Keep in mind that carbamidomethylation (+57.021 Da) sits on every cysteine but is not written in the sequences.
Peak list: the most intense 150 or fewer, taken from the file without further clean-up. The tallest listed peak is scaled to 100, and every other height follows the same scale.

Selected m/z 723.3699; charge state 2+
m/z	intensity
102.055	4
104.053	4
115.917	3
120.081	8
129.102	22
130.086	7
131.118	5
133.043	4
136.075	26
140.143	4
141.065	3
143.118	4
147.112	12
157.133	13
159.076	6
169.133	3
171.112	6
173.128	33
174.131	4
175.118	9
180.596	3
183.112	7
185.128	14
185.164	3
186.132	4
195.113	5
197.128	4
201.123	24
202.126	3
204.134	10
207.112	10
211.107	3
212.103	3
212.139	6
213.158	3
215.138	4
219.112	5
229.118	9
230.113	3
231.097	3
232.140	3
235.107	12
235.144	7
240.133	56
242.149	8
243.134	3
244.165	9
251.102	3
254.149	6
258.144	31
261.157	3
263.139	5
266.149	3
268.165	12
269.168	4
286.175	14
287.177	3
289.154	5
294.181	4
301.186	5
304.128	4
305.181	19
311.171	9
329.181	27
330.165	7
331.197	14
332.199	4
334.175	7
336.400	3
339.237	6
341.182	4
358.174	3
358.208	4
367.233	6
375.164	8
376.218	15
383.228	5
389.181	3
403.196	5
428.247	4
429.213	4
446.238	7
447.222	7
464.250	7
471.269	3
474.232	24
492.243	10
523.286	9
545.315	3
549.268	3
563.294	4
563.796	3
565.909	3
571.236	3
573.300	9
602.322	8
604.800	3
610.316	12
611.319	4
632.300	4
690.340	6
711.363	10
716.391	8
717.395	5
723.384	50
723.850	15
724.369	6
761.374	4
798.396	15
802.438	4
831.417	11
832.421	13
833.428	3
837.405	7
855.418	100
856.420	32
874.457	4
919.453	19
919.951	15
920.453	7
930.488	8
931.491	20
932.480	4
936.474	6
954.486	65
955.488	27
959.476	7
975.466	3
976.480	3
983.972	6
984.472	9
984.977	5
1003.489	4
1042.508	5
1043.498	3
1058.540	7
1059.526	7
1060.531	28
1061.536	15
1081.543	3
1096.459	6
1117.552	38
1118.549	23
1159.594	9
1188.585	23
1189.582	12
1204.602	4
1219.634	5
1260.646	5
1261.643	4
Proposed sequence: GTVAYVGSTSFATGK
ID confidence: very strong
Monoisotopic mass: 1444.7198 Da; Cleavages seen: 13 of 14; Measured neutral mass: 1444.725 Da
Interpreted peaks:
120.081 → immonium F
129.102 → y1-H2O
130.086 → y1-NH3
136.075 → immonium Y
141.065 → b2-H2O
143.118 → internal VA-CO
147.112 → y1
159.076 → b2
171.112 → internal VA
173.128 → internal TV-CO
174.131 → internal TV-CO isotope
183.112 → internal TV-H2O
201.123 → internal TV
202.126 → internal TV isotope
204.134 → y2
207.112 → internal AY-CO
212.103 → internal ATG-H2O
219.112 → internal FA
230.113 → internal ATG
235.107 → internal AY
235.144 → internal YV-CO
240.133 → b3-H2O
258.144 → b3
263.139 → internal YV
301.186 → a4
305.181 → y3
311.171 → b4-H2O
329.181 → b4
334.175 → internal VAY
358.208 → y4-H2O
376.218 → y4
464.250 → a5
474.232 → b5-H2O
492.243 → b5
523.286 → y5
573.300 → b6-H2O
610.316 → y6
611.319 → y6 isotope
711.363 → y7
798.396 → y8
837.405 → y9-H2O
855.418 → y9
856.420 → y9 isotope
936.474 → y10-H2O
954.486 → y10
955.488 → y10 isotope
1117.552 → y11
1118.549 → y11 isotope
1188.585 → y12
1189.582 → y12 isotope

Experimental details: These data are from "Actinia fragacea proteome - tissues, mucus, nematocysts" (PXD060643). Taxon: Actinia fragacea. Sample details: material: nematocysts; extract: SDT buffer protein extract, trypsin digest. The digest was prepared with trypsin. The mass spectrometer was Q Exactive HF.